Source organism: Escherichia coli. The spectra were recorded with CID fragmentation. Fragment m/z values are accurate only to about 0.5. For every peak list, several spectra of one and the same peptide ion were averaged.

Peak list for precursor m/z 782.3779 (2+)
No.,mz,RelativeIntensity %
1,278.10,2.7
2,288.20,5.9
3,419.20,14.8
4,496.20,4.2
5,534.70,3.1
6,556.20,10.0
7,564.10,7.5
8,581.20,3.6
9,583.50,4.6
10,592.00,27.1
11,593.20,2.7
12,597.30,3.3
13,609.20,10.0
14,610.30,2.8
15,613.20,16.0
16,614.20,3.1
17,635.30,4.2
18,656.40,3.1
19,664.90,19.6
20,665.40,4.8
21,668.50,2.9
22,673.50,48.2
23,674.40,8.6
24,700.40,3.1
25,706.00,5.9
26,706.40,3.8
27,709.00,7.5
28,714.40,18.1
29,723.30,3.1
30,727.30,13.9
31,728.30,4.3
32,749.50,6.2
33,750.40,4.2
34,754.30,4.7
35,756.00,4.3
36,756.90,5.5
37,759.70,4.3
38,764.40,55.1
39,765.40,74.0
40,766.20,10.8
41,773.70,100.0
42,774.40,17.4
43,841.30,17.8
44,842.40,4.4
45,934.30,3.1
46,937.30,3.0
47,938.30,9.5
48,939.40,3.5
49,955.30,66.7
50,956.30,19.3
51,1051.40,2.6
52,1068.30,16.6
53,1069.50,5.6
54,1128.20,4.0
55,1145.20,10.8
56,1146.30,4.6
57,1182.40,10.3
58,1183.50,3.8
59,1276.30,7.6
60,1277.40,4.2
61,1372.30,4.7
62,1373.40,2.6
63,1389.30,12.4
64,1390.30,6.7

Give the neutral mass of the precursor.
Take the m/z, subtract 1.00728, multiply what remains by 2, and you get 1562.741 Da.

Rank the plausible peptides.
FAYNINNNGHMLR, probability 99%

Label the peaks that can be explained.
y2: 288.20
y3: 419.20
b4: 496.20
y9²⁺: 534.70
y4: 556.20
a5: 581.20
b5-NH3 or y10²⁺: 592.00
b5: 609.20
b5 iso1: 610.30
y5: 613.20
y5 iso1: 614.20
y11²⁺: 673.50
b6: 723.30
y6: 727.30
y6 iso1: 728.30
p-H2O²⁺: 773.70
y7: 841.30
y7 iso1: 842.40
b8-NH3: 934.30
y8-H2O: 937.30
y8-NH3: 938.30
y8-NH3 iso1: 939.40
y8: 955.30
y8 iso1: 956.30
y9-NH3: 1051.40
y9: 1068.30
y9 iso1: 1069.50
b10: 1145.20
b10 iso1: 1146.30
y10: 1182.40
y10 iso1: 1183.50
b11: 1276.30
b11 iso1: 1277.40
b12: 1389.30
b12 iso1: 1390.30